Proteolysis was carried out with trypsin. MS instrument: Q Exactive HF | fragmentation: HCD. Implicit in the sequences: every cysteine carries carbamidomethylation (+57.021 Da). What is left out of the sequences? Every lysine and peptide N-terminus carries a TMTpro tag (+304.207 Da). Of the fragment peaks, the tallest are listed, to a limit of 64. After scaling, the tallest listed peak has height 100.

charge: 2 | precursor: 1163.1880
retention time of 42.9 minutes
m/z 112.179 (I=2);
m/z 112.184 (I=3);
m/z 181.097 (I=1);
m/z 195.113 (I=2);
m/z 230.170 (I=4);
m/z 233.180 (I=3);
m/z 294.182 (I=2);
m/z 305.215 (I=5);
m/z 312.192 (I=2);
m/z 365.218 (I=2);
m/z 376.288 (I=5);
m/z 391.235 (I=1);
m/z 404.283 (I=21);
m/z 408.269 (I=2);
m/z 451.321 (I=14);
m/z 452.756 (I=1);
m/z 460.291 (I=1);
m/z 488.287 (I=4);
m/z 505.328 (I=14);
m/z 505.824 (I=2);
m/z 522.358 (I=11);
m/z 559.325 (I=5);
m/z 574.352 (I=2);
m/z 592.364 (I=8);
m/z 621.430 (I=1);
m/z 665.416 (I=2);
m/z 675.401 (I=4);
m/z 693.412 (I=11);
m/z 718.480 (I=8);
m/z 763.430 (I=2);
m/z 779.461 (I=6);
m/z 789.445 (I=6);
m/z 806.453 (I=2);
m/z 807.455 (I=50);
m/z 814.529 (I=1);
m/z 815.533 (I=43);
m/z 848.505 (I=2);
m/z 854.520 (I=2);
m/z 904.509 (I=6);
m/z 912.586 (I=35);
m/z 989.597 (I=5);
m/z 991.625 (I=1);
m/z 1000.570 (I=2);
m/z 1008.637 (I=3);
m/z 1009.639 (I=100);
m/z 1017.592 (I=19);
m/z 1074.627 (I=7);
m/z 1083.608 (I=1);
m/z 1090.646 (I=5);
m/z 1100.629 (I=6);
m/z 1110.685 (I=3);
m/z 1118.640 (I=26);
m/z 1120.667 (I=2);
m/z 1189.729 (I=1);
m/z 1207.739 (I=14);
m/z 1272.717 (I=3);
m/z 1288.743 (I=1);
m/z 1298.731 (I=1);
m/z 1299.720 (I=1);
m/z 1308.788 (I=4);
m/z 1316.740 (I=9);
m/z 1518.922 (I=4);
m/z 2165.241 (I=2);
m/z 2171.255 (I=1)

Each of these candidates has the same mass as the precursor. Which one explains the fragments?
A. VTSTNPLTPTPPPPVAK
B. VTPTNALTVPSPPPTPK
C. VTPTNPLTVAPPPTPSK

Result: A, VTSTNPLTPTPPPPVAK.

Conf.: 99%
Identified fragments: int. PP = 195.113 | int. PPV = 294.182 | whole tag = 305.215 | int. PLT = 312.192 | int. PPVA = 365.218 | a1 = 376.288 | int. PPPV = 391.235 | b1 = 404.283 | y1 = 451.321 | int. PPPPV = 488.287 | b2 = 505.328 | y2 = 522.358 | int. PPPPVA = 559.325 | b3-H2O = 574.352 | b3 = 592.364 | y3 = 621.430 | a4 = 665.416 | b4-H2O = 675.401 | b4 = 693.412 | y4 = 718.480 | a5 = 779.461 | b5-H2O = 789.445 | b5 = 807.455 | y5 = 815.533 | b6 = 904.509 | y6 = 912.586 | a7 = 989.597 | b7-NH3 = 1000.570 | y7 = 1009.639 | b7 = 1017.592 | a8 = 1090.646 | b8-H2O = 1100.629 | y8 = 1110.685 | b8 = 1118.640 | y9-H2O = 1189.729 | y9 = 1207.739 | a10 = 1288.743 | b10-H2O = 1298.731 | b10-NH3 = 1299.720 | y10 = 1308.788 | b10 = 1316.740 | y12 = 1518.922